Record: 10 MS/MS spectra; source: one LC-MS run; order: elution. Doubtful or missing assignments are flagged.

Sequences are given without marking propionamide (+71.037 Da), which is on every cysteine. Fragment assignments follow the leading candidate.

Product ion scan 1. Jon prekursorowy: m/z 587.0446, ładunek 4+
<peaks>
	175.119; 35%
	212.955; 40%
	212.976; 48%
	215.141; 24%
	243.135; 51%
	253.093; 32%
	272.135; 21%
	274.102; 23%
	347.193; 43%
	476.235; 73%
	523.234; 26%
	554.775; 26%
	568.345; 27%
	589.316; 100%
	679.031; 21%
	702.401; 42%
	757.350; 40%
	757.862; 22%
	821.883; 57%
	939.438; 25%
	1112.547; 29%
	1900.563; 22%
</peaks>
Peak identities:
- y3 +AEK, 347.193
- y4 +E, 476.235
- y5 +L, 589.316
- y6 +L, 702.401
- b3 +TGD, 274.102
- b10, 1112.547
- b15^2+, 757.350
- b16^2+ +E, 821.883
- internal-EL, 243.135
Call: TGDEKPQKVEGTGGEELLEAEK picked at isotope +1 (prob. 90%)

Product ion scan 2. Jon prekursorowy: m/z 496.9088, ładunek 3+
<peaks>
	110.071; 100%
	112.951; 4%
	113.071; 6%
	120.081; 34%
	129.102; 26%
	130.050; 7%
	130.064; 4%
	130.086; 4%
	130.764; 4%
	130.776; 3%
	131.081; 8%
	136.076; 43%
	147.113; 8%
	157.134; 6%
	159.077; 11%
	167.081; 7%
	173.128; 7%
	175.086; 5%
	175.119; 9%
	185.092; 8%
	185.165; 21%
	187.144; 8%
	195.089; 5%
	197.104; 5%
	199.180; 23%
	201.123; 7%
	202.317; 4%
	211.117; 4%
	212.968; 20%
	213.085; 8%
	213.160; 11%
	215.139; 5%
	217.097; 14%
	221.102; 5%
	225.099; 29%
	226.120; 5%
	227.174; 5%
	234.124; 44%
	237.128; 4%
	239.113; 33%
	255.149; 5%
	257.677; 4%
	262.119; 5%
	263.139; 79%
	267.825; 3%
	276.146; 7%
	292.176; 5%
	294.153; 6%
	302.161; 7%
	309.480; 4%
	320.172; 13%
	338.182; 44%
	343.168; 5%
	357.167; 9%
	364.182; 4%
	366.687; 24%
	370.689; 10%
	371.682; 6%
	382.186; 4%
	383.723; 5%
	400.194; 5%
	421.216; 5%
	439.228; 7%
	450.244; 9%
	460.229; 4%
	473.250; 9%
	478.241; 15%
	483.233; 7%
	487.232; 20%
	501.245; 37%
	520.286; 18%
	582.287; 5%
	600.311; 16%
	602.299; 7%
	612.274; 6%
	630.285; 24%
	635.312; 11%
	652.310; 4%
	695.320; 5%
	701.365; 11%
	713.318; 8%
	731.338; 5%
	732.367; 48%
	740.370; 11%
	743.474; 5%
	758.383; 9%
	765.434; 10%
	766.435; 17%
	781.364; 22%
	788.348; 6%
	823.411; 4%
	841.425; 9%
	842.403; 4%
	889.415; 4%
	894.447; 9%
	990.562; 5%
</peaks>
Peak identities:
- y2 +PF, 263.139
- y3 +H, 400.194
- y4 +S, 487.232
- y5 +L, 600.311
- y6 +T, 701.365
- y7 +G, 758.383
- b2 +HT, 239.113
- b3 +V, 338.182
- b4 +Y, 501.245
- b5 +E, 630.285
- b6 +T, 731.338
- b7 +G, 788.348
- b8 +T, 889.415
- y3-18, 382.186
- y7-18, 740.370
- y7-18^2+, 370.689
- y8-18, 841.425
- y8-18^2+, 421.216
- b2-18, 221.102
- b3-18, 320.172
- b4-18, 483.233
- b5-18, 612.274
- b6-18, 713.318
- b6-18^2+, 357.167
- a2, 211.117
- a4, 473.250
- internal-TG-28, 131.081
- internal-TG, 159.077
- internal-TV-28, 173.128
- internal-TL-28, 187.144
- internal-SH-28, 197.104
- internal-TV, 201.123
- internal-TL, 215.139
- internal-SH, 225.099
- internal-TLSH, 439.228
- Imm-H, 110.071
- Imm-F, 120.081
- Imm-Y, 136.076
Call: HTVYETGTLSHPF (prob. 99%)

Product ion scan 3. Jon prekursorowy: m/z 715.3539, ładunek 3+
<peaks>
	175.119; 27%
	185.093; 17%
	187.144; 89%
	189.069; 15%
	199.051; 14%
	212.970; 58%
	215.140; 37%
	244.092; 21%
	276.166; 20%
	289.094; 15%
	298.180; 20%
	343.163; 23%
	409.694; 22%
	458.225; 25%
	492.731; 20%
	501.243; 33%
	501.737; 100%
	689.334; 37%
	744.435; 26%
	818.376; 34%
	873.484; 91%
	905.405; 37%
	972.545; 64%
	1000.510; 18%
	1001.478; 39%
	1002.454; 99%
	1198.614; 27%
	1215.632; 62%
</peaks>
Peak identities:
- y1 +R, 175.119
- y8, 689.334
- y9 +Q[Deamidated], 818.376
- y9^2+, 409.694
- y10 +S, 905.405
- y11 +P, 1002.454
- y11^2+, 501.737
- b2 +LT, 215.140
- b9, 1000.510
- y5-17, 501.243
- y11-18^2+, 492.731
- b3-18, 298.180
- a2, 187.144
- internal-PS, 185.093
- internal-Q[Deamidated]GG, 244.092
- internal-AEAA, 343.163
Call: LTTIIEEAEAAPSQ[Deamidated]GGGASGQR (prob. 90%)

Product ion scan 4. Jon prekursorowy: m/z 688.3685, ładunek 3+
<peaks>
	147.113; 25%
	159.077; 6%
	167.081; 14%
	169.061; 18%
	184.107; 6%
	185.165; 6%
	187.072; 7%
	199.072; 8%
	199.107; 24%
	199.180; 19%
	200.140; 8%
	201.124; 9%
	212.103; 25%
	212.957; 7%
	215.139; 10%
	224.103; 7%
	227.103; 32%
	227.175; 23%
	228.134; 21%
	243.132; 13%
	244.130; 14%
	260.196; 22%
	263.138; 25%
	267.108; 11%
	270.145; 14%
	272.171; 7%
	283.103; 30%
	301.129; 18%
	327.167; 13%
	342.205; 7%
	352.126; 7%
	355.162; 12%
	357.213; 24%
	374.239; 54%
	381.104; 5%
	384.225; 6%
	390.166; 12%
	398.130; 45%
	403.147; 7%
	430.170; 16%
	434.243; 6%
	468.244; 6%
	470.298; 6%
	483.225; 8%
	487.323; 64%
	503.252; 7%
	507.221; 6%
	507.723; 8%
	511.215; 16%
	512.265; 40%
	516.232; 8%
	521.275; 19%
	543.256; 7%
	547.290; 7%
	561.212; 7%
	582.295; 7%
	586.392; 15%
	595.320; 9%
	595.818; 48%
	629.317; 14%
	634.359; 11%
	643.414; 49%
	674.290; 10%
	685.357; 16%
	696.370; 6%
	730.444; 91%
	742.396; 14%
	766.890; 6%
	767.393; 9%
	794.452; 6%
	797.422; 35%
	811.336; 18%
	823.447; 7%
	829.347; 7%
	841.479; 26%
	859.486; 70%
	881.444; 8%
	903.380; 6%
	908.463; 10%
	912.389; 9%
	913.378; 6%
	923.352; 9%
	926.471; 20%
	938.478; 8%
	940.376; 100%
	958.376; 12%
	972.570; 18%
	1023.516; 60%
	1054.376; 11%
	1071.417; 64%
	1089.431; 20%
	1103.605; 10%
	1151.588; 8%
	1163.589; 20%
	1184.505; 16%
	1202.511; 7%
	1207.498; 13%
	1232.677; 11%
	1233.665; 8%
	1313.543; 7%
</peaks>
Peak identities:
- y1 +K, 147.113
- y2 +L, 260.196
- y3 +C, 434.243
- y4 +S, 521.275
- y5 +I, 634.359
- y6 +Y, 797.422
- y8 +PE, 1023.516
- y8^2+, 512.265
- b2 +IL, 227.175
- b7, 742.396
- y8-18^2+, 503.252
- b9-18, 908.463
- a2, 199.180
Call: ILIDTGEPSIPEYISCLK picked at isotope +1 (prob. 99%)

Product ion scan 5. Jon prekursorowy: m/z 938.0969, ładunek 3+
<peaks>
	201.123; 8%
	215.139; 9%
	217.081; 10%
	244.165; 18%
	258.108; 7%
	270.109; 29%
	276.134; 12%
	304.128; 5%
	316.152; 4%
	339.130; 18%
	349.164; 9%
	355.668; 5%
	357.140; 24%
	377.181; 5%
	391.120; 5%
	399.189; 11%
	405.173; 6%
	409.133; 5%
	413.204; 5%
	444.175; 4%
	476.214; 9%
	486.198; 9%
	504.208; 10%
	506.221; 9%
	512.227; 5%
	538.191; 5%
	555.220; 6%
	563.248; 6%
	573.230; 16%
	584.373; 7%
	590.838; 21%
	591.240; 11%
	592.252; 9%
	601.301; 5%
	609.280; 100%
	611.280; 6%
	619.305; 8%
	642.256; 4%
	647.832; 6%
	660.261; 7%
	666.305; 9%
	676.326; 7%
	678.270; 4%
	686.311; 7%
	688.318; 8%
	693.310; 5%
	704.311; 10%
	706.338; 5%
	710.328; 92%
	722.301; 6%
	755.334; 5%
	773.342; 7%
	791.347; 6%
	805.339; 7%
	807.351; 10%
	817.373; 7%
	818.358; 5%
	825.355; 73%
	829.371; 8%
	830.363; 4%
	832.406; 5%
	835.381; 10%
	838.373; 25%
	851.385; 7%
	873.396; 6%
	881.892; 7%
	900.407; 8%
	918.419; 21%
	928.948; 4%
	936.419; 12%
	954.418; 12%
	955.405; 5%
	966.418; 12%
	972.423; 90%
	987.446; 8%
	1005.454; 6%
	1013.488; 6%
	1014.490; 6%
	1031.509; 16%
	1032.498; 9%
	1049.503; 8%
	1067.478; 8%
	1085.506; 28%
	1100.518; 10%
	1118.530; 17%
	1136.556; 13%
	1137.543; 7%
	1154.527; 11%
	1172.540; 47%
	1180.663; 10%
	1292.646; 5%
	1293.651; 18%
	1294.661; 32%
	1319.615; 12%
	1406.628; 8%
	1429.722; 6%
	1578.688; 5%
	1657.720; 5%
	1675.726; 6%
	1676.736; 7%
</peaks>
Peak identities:
- y2 +CR, 349.164
- y3 +Y, 512.227
- y4 +P, 609.280
- y5 +T, 710.328
- y5^2+, 355.668
- y6 +D, 825.355
- y7 +F, 972.423
- y8 +L, 1085.506
- y9 +S, 1172.540
- y10 +F, 1319.615
- y11 +S, 1406.628
- y13 +GD, 1578.688
- y14 +P, 1675.726
- y14^2+, 838.373
- y15^2+ +S, 881.892
- b2 +IT, 215.139
- b5 +FQE, 619.305
- b6 +S, 706.338
- b7 +E, 835.381
- b8 +T, 936.419
- b9 +L, 1049.503
- b10 +S, 1136.556
- y4-17, 592.252
- y6-18, 807.351
- y7-18, 954.418
- y7-17, 955.405
- y9-18, 1154.527
- y14-18, 1657.720
- y14-18^2+, 829.371
- b5-18, 601.301
- b7-18, 817.373
- b7-17, 818.358
- b8-18, 918.419
- b9-18, 1031.509
- b9-17, 1032.498
- b10-18, 1118.530
- internal-LS, 201.123
- internal-ES, 217.081
- internal-QE, 258.108
- internal-PGD, 270.109
- internal-FQ, 276.134
- internal-SPGD, 357.140
- internal-TFQ, 377.181
- internal-FQE, 405.173
- internal-PGDSF, 504.208
- internal-TFQE, 506.221
- internal-PGDSFS, 591.240
- y14 iso1, 1676.736
Call: ITFQESETLSPGDSFSLFDTPYCR picked at isotope +1 (prob. 99%)

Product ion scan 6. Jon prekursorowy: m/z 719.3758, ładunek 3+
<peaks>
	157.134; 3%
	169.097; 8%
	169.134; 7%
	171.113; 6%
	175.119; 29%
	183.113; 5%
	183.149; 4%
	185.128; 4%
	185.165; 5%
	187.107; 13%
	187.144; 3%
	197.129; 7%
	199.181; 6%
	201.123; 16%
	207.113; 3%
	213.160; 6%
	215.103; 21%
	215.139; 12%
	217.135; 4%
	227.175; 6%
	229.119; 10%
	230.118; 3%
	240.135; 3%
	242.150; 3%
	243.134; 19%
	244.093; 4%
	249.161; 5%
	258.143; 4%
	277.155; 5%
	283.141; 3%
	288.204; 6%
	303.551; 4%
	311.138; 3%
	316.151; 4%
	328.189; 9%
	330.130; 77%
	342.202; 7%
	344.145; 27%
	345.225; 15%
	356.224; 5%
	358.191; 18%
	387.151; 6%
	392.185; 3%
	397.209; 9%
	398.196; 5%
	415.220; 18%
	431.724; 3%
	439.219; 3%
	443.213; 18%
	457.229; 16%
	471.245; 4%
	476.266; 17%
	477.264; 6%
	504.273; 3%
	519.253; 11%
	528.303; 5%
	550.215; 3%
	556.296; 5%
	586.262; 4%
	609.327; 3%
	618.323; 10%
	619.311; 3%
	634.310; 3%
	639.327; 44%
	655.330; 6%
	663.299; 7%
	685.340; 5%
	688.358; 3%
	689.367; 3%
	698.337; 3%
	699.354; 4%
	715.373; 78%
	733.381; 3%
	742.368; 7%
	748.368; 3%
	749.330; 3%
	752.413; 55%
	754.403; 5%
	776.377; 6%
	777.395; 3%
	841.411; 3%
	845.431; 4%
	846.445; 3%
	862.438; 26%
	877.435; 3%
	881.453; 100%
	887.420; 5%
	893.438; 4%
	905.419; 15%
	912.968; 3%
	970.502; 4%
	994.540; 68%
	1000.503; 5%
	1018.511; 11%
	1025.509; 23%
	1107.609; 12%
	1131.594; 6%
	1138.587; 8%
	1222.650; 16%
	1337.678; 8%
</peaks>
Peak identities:
- y1 +R, 175.119
- y4 +TQD, 519.253
- y5 +V, 618.323
- y6 +P, 715.373
- y6^2+, 358.191
- y7 +F, 862.438
- y7^2+, 431.724
- y8 +Y, 1025.509
- y9 +L, 1138.587
- b2 +IE, 243.134
- b4 +IN[Deamidated], 471.245
- b7 +GVD, 742.368
- b8 +Y, 905.419
- b9 +L, 1018.511
- b10 +L, 1131.594
- y11-17^2+, 699.354
- b6-18, 609.327
- b8-18, 887.420
- b9-18, 1000.503
- a2, 215.139
- a8, 877.435
- internal-N[Deamidated]GVD, 387.151
- internal-DYL, 392.185
Call: IEIN[Deamidated]GVDYLLYFPVTQDR (prob. 90%)

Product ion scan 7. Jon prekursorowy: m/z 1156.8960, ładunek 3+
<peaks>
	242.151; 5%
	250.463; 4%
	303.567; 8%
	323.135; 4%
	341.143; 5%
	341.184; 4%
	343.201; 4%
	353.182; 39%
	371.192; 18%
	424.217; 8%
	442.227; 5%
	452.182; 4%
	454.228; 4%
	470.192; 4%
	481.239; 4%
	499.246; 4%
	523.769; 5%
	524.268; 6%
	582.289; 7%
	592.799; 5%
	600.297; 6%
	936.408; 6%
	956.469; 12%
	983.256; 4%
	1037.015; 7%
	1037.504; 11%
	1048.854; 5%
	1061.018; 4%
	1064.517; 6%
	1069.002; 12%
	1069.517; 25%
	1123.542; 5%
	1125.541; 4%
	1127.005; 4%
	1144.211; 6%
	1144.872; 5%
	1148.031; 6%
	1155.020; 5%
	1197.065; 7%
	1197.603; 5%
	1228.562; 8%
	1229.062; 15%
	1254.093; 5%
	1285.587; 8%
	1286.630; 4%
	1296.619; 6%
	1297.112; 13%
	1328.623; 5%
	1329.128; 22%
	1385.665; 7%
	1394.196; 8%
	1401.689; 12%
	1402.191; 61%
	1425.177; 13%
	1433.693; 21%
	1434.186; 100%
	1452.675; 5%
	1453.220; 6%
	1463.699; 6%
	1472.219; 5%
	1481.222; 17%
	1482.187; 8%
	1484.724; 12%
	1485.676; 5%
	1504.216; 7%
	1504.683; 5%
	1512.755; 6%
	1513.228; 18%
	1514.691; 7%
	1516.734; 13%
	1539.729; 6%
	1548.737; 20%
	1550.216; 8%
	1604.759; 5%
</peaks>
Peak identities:
- y10^2+, 524.268
- y11^2+ +H, 592.799
- y19^2+, 1069.517
- y20^2+ +D, 1127.005
- y22^2+ +FG, 1229.062
- y23^2+ +L, 1285.587
- y24^2+ +S, 1329.128
- y25^2+ +L, 1385.665
- y26^2+ +P, 1434.186
- y27^2+ +T, 1484.724
- y28^2+ +G, 1513.228
- y29^2+ +A, 1548.737
- b3 +ELQ, 371.192
- b4 +A, 442.227
- b5 +G, 499.246
- b6 +T, 600.297
- y19-64^2+, 1037.504
- y22-64^2+, 1197.065
- y24-64^2+, 1297.112
- y26-64^2+, 1402.191
- y26-18^2+, 1425.177
- y28-64^2+, 1481.222
- y28-18^2+, 1504.216
- y28-17^2+, 1504.683
- y29-64^2+, 1516.734
- y29-18^2+, 1539.729
- b3-18, 353.182
- b4-18, 424.217
- b5-18, 481.239
- b6-18, 582.289
- b12-17, 1197.603
- a3, 343.201
- internal-LQ, 242.151
Call: ELQAGTPLSLFGDTYESQVM[Oxidation]VHGQ[Deamidated]GSSEGLRR picked at isotope +2 (prob. 35%); else ELQAGTPLSLFGDTYESQ[Deamidated]VM[Oxidation]VHGQGSSEGLRR picked at isotope +2 (prob. 35%); else ELQAGTPLSLFGDTYESQVM[Oxidation]VHGQGSSEGLRR picked at isotope +3 (prob. 15%)
The extra dalton could be deamidation or an isotope peak.

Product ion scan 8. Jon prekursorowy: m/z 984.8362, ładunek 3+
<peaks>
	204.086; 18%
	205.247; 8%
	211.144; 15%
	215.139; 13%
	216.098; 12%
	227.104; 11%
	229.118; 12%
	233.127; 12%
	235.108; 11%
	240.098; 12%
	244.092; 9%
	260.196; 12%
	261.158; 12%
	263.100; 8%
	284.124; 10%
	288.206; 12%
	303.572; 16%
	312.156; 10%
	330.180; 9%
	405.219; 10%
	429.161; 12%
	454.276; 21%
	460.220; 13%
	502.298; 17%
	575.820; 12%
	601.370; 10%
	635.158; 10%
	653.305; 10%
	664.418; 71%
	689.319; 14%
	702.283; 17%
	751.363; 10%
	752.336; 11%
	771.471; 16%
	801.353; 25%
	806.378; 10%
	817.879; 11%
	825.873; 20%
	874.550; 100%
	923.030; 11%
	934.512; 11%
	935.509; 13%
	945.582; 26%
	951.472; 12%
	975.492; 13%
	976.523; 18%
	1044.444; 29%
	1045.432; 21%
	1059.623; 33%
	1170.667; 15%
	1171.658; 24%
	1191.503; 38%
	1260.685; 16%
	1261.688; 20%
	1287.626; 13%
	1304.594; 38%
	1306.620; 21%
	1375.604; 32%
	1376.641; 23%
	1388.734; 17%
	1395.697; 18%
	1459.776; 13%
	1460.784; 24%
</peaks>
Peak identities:
- y2 +IK, 260.196
- y4 +GH, 454.276
- y6 +PL, 664.418
- y8 +PL, 874.550
- y9 +A, 945.582
- y10 +N, 1059.623
- b2 +DF, 263.100
- b6, 702.283
- b7 +V, 801.353
- b9 +NE, 1044.444
- b10 +F, 1191.503
- b11 +L, 1304.594
- b12 +A, 1375.604
- b13^2+ +Q, 752.336
- b14^2+ +M[Oxidation], 825.873
- y11-17, 1170.667
- a2, 235.108
- internal-PL, 211.144
- internal-NE-28, 216.098
- internal-NE, 244.092
- internal-FL, 261.158
- internal-LAQM[Oxidation], 460.220
Call: DFSSHQVNEFLAQM[Oxidation]LQNAPLPLGHIK picked at isotope +2 (prob. 98%)

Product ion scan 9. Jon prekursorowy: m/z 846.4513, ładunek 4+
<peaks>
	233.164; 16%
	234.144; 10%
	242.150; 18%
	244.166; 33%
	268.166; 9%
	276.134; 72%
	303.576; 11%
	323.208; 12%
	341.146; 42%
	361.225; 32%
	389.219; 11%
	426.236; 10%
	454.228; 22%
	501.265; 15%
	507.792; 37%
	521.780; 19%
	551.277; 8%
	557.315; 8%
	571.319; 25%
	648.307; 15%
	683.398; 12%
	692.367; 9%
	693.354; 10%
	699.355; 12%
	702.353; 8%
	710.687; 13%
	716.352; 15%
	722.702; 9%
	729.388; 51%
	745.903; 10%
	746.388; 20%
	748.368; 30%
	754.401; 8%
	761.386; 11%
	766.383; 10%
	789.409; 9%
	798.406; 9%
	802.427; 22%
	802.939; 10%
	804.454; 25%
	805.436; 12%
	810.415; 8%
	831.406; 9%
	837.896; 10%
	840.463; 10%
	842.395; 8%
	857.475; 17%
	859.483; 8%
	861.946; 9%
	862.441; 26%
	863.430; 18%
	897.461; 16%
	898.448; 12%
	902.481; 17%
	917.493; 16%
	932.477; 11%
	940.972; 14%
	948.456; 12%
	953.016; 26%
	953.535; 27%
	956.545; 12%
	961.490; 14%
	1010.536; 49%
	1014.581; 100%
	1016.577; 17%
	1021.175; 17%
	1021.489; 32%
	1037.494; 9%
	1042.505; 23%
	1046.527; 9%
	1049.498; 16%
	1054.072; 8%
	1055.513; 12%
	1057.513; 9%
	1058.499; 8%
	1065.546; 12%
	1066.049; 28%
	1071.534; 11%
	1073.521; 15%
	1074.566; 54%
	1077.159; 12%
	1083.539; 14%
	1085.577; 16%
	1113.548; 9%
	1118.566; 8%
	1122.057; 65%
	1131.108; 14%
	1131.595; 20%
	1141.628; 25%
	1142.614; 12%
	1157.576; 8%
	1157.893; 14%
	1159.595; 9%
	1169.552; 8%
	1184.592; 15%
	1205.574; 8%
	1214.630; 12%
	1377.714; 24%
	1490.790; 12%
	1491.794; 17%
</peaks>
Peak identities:
- y2 +SK, 234.144
- y8, 804.454
- y10 +PI, 1014.581
- y10^2+, 507.792
- y19^2+, 953.016
- y23^2+, 1214.630
- b15^2+, 861.946
- b16^2+ +A, 897.461
- b17^2+ +S, 940.972
- b19^3+ +NT, 699.355
- y22-17^2+, 1157.576
- b17-17^2+, 932.477
- b20-17^2+, 1083.539
- b21-18^2+, 1118.566
- b15^2+ iso1, 862.441
Call: VLKEAEAVIPDHCVFASNTSALPIGEIATVSK picked at isotope +2 (prob. 35%); else VLKEAEAVIPDHCVFASN[Deamidated]TSALPIGEIATVSK picked at isotope +1 (prob. 5%)
The extra dalton could be deamidation or an isotope peak.

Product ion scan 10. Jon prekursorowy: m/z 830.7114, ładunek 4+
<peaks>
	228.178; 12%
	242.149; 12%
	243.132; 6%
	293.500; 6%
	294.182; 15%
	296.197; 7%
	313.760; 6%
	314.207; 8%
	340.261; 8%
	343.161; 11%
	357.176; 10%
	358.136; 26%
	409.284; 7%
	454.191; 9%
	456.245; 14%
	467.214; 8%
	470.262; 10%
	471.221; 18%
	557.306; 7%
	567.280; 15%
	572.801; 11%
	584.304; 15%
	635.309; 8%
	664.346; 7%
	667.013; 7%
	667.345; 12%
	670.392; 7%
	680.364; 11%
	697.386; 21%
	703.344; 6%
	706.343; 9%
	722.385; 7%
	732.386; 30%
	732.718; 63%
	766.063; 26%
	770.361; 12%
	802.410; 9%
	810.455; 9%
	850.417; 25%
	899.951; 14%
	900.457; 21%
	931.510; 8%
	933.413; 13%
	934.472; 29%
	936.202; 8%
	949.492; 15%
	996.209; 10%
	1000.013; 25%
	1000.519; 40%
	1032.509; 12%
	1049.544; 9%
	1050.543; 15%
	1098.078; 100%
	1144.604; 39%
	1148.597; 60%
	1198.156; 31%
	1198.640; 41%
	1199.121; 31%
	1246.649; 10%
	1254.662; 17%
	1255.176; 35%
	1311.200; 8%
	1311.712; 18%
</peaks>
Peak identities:
- y9, 1049.544
- y14^2+, 850.417
- y14^3+, 567.280
- y15^2+ +V, 899.951
- y16^2+ +V, 949.492
- y17^2+ +T, 1000.013
- y17^3+, 667.013
- y19^2+ +PV, 1098.078
- y19^3+, 732.386
- y20^2+ +T, 1148.597
- y20^3+, 766.063
- y21^2+ +V, 1198.156
- y22^2+ +L, 1254.662
- y23^2+ +I, 1311.200
- b4, 456.245
- b5 +Q, 584.304
- b6 +I, 697.386
- y9-17, 1032.509
- b6-17, 680.364
- internal-QI, 242.149
- internal-EI, 243.132
- internal-LVT-18, 296.197
- internal-LVT, 314.207
- internal-IIL, 340.261
- internal-LND, 343.161
- internal-DQI, 357.176
- internal-NDQ, 358.136
- internal-DQII, 470.262
- internal-LNDQ, 471.221
- y17^3+ iso1, 667.345
- y19^3+ iso1, 732.718
- y15^2+ iso1, 900.457
- y17^2+ iso1, 1000.519
- y9 iso1, 1050.543
- y23^2+ iso1, 1311.712
Call: LLNDQIILVTPVTVVHEIDRDSPLYALDR picked at isotope +2 (prob. 90%)

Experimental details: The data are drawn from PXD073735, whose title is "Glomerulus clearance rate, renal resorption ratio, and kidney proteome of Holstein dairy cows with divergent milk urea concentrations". The analysed material came from Bos taurus. Sample details: strain: German Holstein; material: kidney cortex and medulla; medium: total mixed ration, 15% crude protein. The enzyme used for digestion was trypsin. Spectrometer: Q Exactive HF.